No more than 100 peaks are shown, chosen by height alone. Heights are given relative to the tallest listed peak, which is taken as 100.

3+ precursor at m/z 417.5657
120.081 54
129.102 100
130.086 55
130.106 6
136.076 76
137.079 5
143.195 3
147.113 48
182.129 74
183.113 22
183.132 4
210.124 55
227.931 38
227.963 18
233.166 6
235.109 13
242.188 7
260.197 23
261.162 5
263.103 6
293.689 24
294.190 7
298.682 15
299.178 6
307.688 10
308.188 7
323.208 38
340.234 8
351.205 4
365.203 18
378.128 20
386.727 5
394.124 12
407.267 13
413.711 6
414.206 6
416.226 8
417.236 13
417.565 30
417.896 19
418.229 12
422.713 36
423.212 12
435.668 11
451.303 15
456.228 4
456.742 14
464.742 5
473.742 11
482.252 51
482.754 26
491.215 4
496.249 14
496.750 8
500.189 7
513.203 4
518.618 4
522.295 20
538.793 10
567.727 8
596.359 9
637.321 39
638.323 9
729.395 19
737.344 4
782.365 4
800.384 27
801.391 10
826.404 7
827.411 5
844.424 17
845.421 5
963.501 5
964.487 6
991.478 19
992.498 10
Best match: unknown
Observed mass: 1249.675 Da

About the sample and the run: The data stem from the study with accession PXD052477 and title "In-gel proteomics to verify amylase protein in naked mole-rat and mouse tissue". Species in the dataset: Mus musculus and Heterocephalus glaber. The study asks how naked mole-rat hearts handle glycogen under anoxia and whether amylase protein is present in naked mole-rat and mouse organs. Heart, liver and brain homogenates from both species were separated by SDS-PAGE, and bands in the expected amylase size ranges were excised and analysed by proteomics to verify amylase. Tissue homogenized in RIPA, SDS-PAGE, gel bands (22-65 kDa) excised, reduced, alkylated, trypsin digested, StageTip cleanup; nanoLC C18 on Orbitrap Exploris 480 with FAIMS (-40/-60 V), DDA top 12. Recorded for this sample: extract: in-gel tryptic digest. Proteins were cut into peptides with trypsin. For these measurements the instrument was Orbitrap Exploris 480 and fragmentation was done by HCD.